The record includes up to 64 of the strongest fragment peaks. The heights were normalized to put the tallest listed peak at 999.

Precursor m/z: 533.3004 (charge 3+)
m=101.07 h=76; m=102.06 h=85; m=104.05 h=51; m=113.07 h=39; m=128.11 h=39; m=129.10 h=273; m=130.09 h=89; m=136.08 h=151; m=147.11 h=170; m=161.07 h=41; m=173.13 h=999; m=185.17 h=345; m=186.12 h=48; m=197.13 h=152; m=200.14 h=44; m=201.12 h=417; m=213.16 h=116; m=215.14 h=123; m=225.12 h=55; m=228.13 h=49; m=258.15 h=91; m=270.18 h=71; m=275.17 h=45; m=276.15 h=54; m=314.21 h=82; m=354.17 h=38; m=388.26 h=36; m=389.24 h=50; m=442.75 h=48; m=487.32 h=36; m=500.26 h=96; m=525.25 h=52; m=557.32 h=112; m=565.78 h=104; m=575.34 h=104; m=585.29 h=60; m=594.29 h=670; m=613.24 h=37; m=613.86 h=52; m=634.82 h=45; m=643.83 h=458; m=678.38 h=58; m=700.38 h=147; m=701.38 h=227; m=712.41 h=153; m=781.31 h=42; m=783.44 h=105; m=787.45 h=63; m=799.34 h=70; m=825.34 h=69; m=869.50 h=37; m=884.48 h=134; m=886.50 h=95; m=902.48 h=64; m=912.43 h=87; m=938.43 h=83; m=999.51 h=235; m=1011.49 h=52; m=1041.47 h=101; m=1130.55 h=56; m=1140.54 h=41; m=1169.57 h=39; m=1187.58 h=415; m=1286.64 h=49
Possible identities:
* ELEINLGKPSLEQK, 0.98
Formula: C70H120N18O24 | Calculated monoisotopic mass: 1596.8723 Da | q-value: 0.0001 | Observed mass: 1596.879 Da
Marked peaks: 147.11 y_1, 275.17 y_2, 701.38 y_6, 886.50 y_8, 557.32 y_10++, 613.86 y_11++, 678.38 y_12++, 129.10 y_1-H2O, 130.09 y_1-NH3, 258.15 y_2-NH3, 225.12 b_2-H2O, 354.17 b_3-H2O, 102.06 a_1, 215.14 a_2, 101.07 immonium Q
Further peaks fit a co-eluting peptide: TVIVGMDTAHSVLEK, 3+, precursor 533.95. Ions: 201.12 b_2, 276.15 y_2, 314.21 b_3, 389.24 y_3, 575.34 y_5, 783.44 y_7, 884.48 y_8, 999.51 y_9, 1130.55 y_10, 1187.58 y_11, 1286.64 y_12

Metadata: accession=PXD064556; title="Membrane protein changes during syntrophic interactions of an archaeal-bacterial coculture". The study covers Nitratidesulfovibrio vulgaris str. Hildenborough and Methanococcus maripaludis S2. The sample: treatment: monoculture; material: whole cells; medium: CCMA medium, anaerobic, 37 °C; time: stationary phase. Proteins were digested with trypsin. Acquisition details: instrument Orbitrap Exploris 480, fragmentation HCD.